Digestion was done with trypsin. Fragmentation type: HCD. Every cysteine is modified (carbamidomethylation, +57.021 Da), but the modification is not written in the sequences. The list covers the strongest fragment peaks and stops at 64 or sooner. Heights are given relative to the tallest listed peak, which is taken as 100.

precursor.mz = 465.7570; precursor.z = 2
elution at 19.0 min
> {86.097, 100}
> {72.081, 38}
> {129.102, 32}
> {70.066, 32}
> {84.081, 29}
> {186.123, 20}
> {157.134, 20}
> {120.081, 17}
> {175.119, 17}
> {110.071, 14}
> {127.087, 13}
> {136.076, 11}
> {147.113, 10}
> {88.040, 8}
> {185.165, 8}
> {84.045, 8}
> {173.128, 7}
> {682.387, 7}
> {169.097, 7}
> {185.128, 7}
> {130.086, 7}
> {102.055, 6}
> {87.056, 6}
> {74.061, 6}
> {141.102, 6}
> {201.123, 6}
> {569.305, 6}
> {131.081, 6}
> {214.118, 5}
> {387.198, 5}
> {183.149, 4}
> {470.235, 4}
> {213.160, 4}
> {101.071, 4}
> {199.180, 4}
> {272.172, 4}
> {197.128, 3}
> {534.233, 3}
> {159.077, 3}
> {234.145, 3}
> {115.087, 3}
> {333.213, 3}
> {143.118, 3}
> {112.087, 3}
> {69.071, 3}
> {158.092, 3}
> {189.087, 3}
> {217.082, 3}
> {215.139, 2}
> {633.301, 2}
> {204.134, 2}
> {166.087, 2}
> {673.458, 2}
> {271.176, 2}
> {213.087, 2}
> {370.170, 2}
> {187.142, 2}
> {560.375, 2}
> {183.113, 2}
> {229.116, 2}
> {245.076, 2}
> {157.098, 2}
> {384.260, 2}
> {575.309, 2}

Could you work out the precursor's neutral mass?
From (m/z − 1.00728) × 2 we get 929.499 Da.

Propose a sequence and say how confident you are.
AIIVM[Oxidation]PDR [98%]

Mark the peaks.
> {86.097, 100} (imm L/I)
> {72.081, 38} (imm V)
> {129.102, 32} (unassigned)
> {70.066, 32} (imm P)
> {84.081, 29} (unassigned)
> {186.123, 20} (unassigned)
> {157.134, 20} (a2)
> {120.081, 17} (unassigned)
> {175.119, 17} (y1)
> {110.071, 14} (unassigned)
> {127.087, 13} (unassigned)
> {136.076, 11} (unassigned)
> {147.113, 10} (unassigned)
> {88.040, 8} (imm D)
> {185.165, 8} (int IV-CO)
> {84.045, 8} (unassigned)
> {173.128, 7} (unassigned)
> {682.387, 7} (y6-CH4SO)
> {169.097, 7} (unassigned)
> {185.128, 7} (b2)
> {130.086, 7} (unassigned)
> {102.055, 6} (unassigned)
> {87.056, 6} (unassigned)
> {74.061, 6} (unassigned)
> {141.102, 6} (unassigned)
> {201.123, 6} (unassigned)
> {569.305, 6} (y5-CH4SO)
> {131.081, 6} (unassigned)
> {214.118, 5} (unassigned)
> {387.198, 5} (y3)
> {183.149, 4} (unassigned)
> {470.235, 4} (y4-CH4SO)
> {213.160, 4} (int IV)
> {101.071, 4} (unassigned)
> {199.180, 4} (unassigned)
> {272.172, 4} (unassigned)
> {197.128, 3} (unassigned)
> {534.233, 3} (y4)
> {159.077, 3} (unassigned)
> {234.145, 3} (unassigned)
> {115.087, 3} (unassigned)
> {333.213, 3} (unassigned)
> {143.118, 3} (unassigned)
> {112.087, 3} (imm R-NH3)
> {69.071, 3} (unassigned)
> {158.092, 3} (y1-NH3)
> {189.087, 3} (unassigned)
> {217.082, 3} (unassigned)
> {215.139, 2} (unassigned)
> {633.301, 2} (y5)
> {204.134, 2} (unassigned)
> {166.087, 2} (unassigned)
> {673.458, 2} (unassigned)
> {271.176, 2} (unassigned)
> {213.087, 2} (int PD)
> {370.170, 2} (y3-NH3)
> {187.142, 2} (unassigned)
> {560.375, 2} (unassigned)
> {183.113, 2} (unassigned)
> {229.116, 2} (unassigned)
> {245.076, 2} (unassigned)
> {157.098, 2} (unassigned)
> {384.260, 2} (unassigned)
> {575.309, 2} (unassigned)